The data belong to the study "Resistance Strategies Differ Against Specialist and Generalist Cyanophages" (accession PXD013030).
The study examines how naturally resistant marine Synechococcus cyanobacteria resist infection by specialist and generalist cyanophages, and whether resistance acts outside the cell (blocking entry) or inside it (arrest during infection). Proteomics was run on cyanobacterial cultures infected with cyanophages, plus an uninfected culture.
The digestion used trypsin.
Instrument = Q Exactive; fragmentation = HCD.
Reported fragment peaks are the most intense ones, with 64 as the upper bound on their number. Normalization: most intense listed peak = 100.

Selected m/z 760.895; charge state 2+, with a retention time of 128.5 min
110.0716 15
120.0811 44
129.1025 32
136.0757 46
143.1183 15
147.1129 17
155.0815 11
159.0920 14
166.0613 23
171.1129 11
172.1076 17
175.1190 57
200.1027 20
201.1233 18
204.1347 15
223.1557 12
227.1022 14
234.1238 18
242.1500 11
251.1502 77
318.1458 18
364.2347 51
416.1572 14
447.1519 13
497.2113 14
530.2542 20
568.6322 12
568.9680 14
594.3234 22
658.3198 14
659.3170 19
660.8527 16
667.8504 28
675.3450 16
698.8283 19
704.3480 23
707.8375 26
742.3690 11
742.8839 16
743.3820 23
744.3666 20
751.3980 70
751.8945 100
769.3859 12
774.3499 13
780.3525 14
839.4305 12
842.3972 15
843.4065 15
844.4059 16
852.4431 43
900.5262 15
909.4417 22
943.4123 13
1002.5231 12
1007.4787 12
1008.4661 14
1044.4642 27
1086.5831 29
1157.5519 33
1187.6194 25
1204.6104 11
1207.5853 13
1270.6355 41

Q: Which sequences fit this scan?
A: {"IHLLTYSGISC[Carbamidomethyl]EK": "very high, 99%"}

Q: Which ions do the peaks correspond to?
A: 147.1129 -> y1 | 780.3525 -> y7 | 943.4123 -> y8 | 1044.4642 -> y9 | 1157.5519 -> y10 | 1270.6355 -> y11 | 704.3480 -> y12++ | 251.1502 -> b2 | 364.2347 -> b3 | 129.1025 -> y1-H2O | 223.1557 -> a2 | 751.8945 -> p-H2O++ | 110.0716 -> imm(H) | 136.0757 -> imm(Y)

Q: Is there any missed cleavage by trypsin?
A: No missed cleavages.